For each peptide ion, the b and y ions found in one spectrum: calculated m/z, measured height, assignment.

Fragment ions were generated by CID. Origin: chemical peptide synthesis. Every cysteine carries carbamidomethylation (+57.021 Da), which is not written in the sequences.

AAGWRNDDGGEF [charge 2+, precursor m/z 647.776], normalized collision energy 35
m/z 295.129, Int. 1 [y2]
m/z 386.182, Int. 3 [b4]
m/z 409.172, Int. 2 [y4]
m/z 472.204, Int. 3 [b9²⁺]
m/z 500.715, Int. 4 [b10²⁺]
m/z 524.199, Int. 4 [y5]
m/z 542.283, Int. 14 [b5]
m/z 548.228, Int. 4 [y9²⁺]
m/z 565.237, Int. 100 [b11²⁺]
m/z 576.739, Int. 17 [y10²⁺]
m/z 612.257, Int. 8 [y11²⁺]
m/z 639.226, Int. 18 [y6]
m/z 656.326, Int. 3 [b6]
m/z 753.269, Int. 4 [y7]
m/z 771.353, Int. 7 [b7]
m/z 886.380, Int. 11 [b8]
m/z 909.370, Int. 8 [y8]
m/z 943.402, Int. 10 [b9]
m/z 1000.423, Int. 11 [b10]
m/z 1095.449, Int. 1 [y9]
m/z 1129.466, Int. 11 [b11]
m/z 1152.470, Int. 4 [y10]

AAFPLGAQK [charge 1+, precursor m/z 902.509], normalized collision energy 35
m/z 275.171, Int. 1 [y2]
m/z 346.208, Int. 3 [y3]
m/z 387.203, Int. 1 [b4]
m/z 403.230, Int. 16 [y4]
m/z 500.287, Int. 2 [b5]
m/z 516.314, Int. 3 [y5]
m/z 557.308, Int. 8 [b6]
m/z 613.367, Int. 100 [y6]
m/z 628.345, Int. 16 [b7]
m/z 756.404, Int. 13 [b8]
m/z 760.435, Int. 34 [y7]
m/z 831.472, Int. 2 [y8]

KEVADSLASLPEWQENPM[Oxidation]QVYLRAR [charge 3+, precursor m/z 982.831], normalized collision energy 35
m/z 339.706, Int. 6 [y5²⁺]
m/z 357.213, Int. 6 [b3]
m/z 428.250, Int. 6 [b4]
m/z 543.277, Int. 17 [b5]
m/z 575.313, Int. 3 [y9²⁺]
m/z 630.309, Int. 3 [b6]
m/z 632.335, Int. 14 [y10²⁺]
m/z 743.393, Int. 17 [b7]
m/z 760.886, Int. 6 [y12²⁺]
m/z 814.430, Int. 20 [b8]
m/z 853.925, Int. 14 [y13²⁺]
m/z 901.463, Int. 11 [b9]
m/z 918.446, Int. 6 [y14²⁺]
m/z 947.963, Int. 9 [b17²⁺]
m/z 966.973, Int. 94 [y15²⁺]
m/z 1014.547, Int. 26 [b10]
m/z 1023.515, Int. 26 [y16²⁺]
m/z 1067.031, Int. 80 [y17²⁺]
m/z 1102.549, Int. 100 [y18²⁺]
m/z 1159.092, Int. 37 [y19²⁺]
m/z 1202.608, Int. 100 [y20²⁺]
m/z 1216.576, Int. 6 [b21²⁺]
m/z 1240.642, Int. 6 [b12]
m/z 1260.121, Int. 63 [y21²⁺]
m/z 1263.663, Int. 37 [y10]
m/z 1295.640, Int. 66 [y22²⁺]
m/z 1345.174, Int. 71 [y23²⁺]
m/z 1409.695, Int. 51 [y24²⁺]

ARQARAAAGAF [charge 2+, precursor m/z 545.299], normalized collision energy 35
m/z 166.086, Int. 24 [y1]
m/z 228.146, Int. 24 [b2]
m/z 237.123, Int. 14 [y2]
m/z 292.175, Int. 29 [b5²⁺]
m/z 294.145, Int. 5 [y3]
m/z 327.693, Int. 10 [b6²⁺]
m/z 332.182, Int. 5 [y7²⁺]
m/z 356.204, Int. 10 [b3]
m/z 363.212, Int. 24 [b7²⁺]
m/z 365.182, Int. 10 [y4]
m/z 367.701, Int. 5 [y8²⁺]
m/z 398.730, Int. 14 [b8²⁺]
m/z 427.241, Int. 52 [b4]
m/z 431.730, Int. 10 [y9²⁺]
m/z 436.219, Int. 29 [y5]
m/z 462.760, Int. 76 [b10²⁺]
m/z 507.256, Int. 10 [y6]
m/z 509.781, Int. 14 [y10²⁺]
m/z 583.342, Int. 14 [b5]
m/z 663.357, Int. 14 [y7]
m/z 734.394, Int. 43 [y8]
m/z 862.453, Int. 100 [y9]

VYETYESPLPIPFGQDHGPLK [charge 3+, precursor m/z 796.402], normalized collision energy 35
m/z 263.139, Int. 6 [b2]
m/z 392.182, Int. 6 [b3]
m/z 414.271, Int. 2 [y4]
m/z 493.229, Int. 8 [b4]
m/z 548.283, Int. 19 [y10²⁺]
m/z 551.330, Int. 4 [y5]
m/z 604.825, Int. 2 [y11²⁺]
m/z 653.351, Int. 17 [y12²⁺]
m/z 656.293, Int. 12 [b5]
m/z 666.357, Int. 2 [y6]
m/z 709.893, Int. 4 [y13²⁺]
m/z 758.420, Int. 69 [y14²⁺]
m/z 785.335, Int. 13 [b6]
m/z 801.936, Int. 10 [y15²⁺]
m/z 851.437, Int. 2 [y8]
m/z 866.457, Int. 100 [y16²⁺]
m/z 872.367, Int. 7 [b7]
m/z 947.989, Int. 58 [y17²⁺]
m/z 998.505, Int. 69 [y9]
m/z 1063.034, Int. 77 [y19²⁺]
m/z 1064.505, Int. 28 [b19²⁺]
m/z 1082.504, Int. 3 [b9]
m/z 1095.558, Int. 18 [y10]
m/z 1121.047, Int. 2 [b20²⁺]
m/z 1144.565, Int. 4 [y20²⁺]
m/z 1292.641, Int. 3 [b11]
m/z 1305.695, Int. 3 [y12]

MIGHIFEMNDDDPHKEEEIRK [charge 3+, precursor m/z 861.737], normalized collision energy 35
m/z 337.695, Int. 1 [y5²⁺]
m/z 416.298, Int. 7 [y3]
m/z 439.212, Int. 8 [b4]
m/z 466.264, Int. 2 [y7²⁺]
m/z 480.228, Int. 1 [b8²⁺]
m/z 534.793, Int. 8 [y8²⁺]
m/z 545.341, Int. 3 [y4]
m/z 552.296, Int. 14 [b5]
m/z 583.320, Int. 100 [y9²⁺]
m/z 594.762, Int. 1 [b10²⁺]
m/z 640.833, Int. 14 [y10²⁺]
m/z 652.276, Int. 1 [b11²⁺]
m/z 674.383, Int. 7 [y5]
m/z 698.347, Int. 11 [y11²⁺]
m/z 699.365, Int. 9 [b6]
m/z 755.860, Int. 9 [y12²⁺]
m/z 803.426, Int. 16 [y6]
m/z 812.882, Int. 16 [y13²⁺]
m/z 826.845, Int. 7 [b14²⁺]
m/z 828.407, Int. 6 [b7]
m/z 878.402, Int. 10 [y14²⁺]
m/z 890.893, Int. 3 [b15²⁺]
m/z 931.521, Int. 14 [y7]
m/z 942.923, Int. 5 [y15²⁺]
m/z 955.414, Int. 3 [b16²⁺]
m/z 959.448, Int. 4 [b8]
m/z 1016.457, Int. 69 [y16²⁺]
m/z 1019.935, Int. 3 [b17²⁺]
m/z 1068.580, Int. 2 [y8]
m/z 1073.491, Int. 41 [b9]
m/z 1084.457, Int. 10 [b18²⁺]
m/z 1140.999, Int. 3 [b19²⁺]
m/z 1165.632, Int. 15 [y9]
m/z 1170.040, Int. 25 [y19²⁺]
m/z 1188.518, Int. 8 [b10]
m/z 1226.582, Int. 2 [y20²⁺]
m/z 1280.659, Int. 3 [y10]
m/z 1303.545, Int. 9 [b11]
m/z 1395.686, Int. 1 [y11]
m/z 1418.572, Int. 35 [b12]

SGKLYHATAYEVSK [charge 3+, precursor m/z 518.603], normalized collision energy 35
m/z 234.145, Int. 11 [y2]
m/z 273.156, Int. 6 [b3]
m/z 313.163, Int. 2 [y5²⁺]
m/z 333.213, Int. 20 [y3]
m/z 343.685, Int. 100 [b6²⁺]
m/z 348.682, Int. 2 [y6²⁺]
m/z 379.203, Int. 78 [b7²⁺]
m/z 386.240, Int. 13 [b4]
m/z 399.206, Int. 3 [y7²⁺]
m/z 429.727, Int. 38 [b8²⁺]
m/z 434.724, Int. 4 [y8²⁺]
m/z 462.256, Int. 9 [y4]
m/z 465.246, Int. 56 [b9²⁺]
m/z 503.254, Int. 26 [y9²⁺]
m/z 546.777, Int. 5 [b10²⁺]
m/z 549.303, Int. 14 [b5]
m/z 584.785, Int. 23 [y10²⁺]
m/z 611.299, Int. 19 [b11²⁺]
m/z 625.319, Int. 43 [y5]
m/z 641.327, Int. 58 [y11²⁺]
m/z 660.833, Int. 23 [b12²⁺]
m/z 686.362, Int. 47 [b6]
m/z 696.356, Int. 71 [y6]
m/z 704.349, Int. 19 [b13²⁺]
m/z 705.375, Int. 27 [y12²⁺]
m/z 733.886, Int. 8 [y13²⁺]
m/z 757.399, Int. 5 [b7]
m/z 797.404, Int. 99 [y7]
m/z 858.447, Int. 1 [b8]
m/z 868.441, Int. 56 [y8]
m/z 929.484, Int. 2 [b9]
m/z 1005.500, Int. 1 [y9]
m/z 1221.590, Int. 2 [b11]

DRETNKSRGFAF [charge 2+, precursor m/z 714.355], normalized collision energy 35
m/z 272.135, Int. 1 [b2]
m/z 494.252, Int. 5 [b8²⁺]
m/z 522.763, Int. 1 [b9²⁺]
m/z 578.791, Int. 1 [y10²⁺]
m/z 596.297, Int. 1 [b10²⁺]
m/z 597.314, Int. 2 [y5]
m/z 616.269, Int. 3 [b5]
m/z 631.815, Int. 6 [b11²⁺]
m/z 656.841, Int. 100 [y11²⁺]
m/z 684.346, Int. 8 [y6]
m/z 744.363, Int. 2 [b6]
m/z 812.441, Int. 2 [y7]
m/z 1027.532, Int. 3 [y9]
m/z 1156.575, Int. 4 [y10]

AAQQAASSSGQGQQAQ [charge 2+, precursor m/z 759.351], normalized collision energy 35
m/z 271.140, Int. 3 [b3]
m/z 346.172, Int. 13 [y3]
m/z 399.199, Int. 9 [b4]
m/z 470.236, Int. 10 [b5]
m/z 474.231, Int. 3 [y4]
m/z 531.252, Int. 16 [y5]
m/z 541.273, Int. 47 [b6]
m/z 628.305, Int. 29 [b7]
m/z 659.311, Int. 9 [y6]
m/z 715.337, Int. 26 [b8]
m/z 716.332, Int. 46 [y7]
m/z 802.369, Int. 7 [b9]
m/z 803.364, Int. 25 [y8]
m/z 859.390, Int. 7 [b10]
m/z 890.396, Int. 33 [y9]
m/z 977.428, Int. 100 [y10]
m/z 987.449, Int. 23 [b11]
m/z 1044.470, Int. 5 [b12]
m/z 1048.465, Int. 19 [y11]
m/z 1119.503, Int. 17 [y12]
m/z 1172.529, Int. 12 [b13]
m/z 1247.561, Int. 6 [y13]
m/z 1300.588, Int. 17 [b14]
m/z 1371.625, Int. 16 [b15]

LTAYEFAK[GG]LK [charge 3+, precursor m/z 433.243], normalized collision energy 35
m/z 147.113, Int. 6 [y1]
m/z 215.139, Int. 23 [b2]
m/z 251.671, Int. 5 [y3²⁺]
m/z 260.197, Int. 24 [y2]
m/z 287.190, Int. 13 [y4²⁺]
m/z 360.724, Int. 22 [y5²⁺]
m/z 449.239, Int. 4 [b4]
m/z 502.335, Int. 57 [y3]
m/z 506.777, Int. 14 [y7²⁺]
m/z 519.766, Int. 4 [b8²⁺]
m/z 542.295, Int. 100 [y8²⁺]
m/z 573.372, Int. 36 [y4]
m/z 576.308, Int. 3 [b9²⁺]
m/z 578.282, Int. 22 [b5]
m/z 592.819, Int. 57 [y9²⁺]
m/z 720.440, Int. 14 [y5]
m/z 725.350, Int. 20 [b6]
m/z 796.388, Int. 2 [b7]
m/z 849.483, Int. 6 [y6]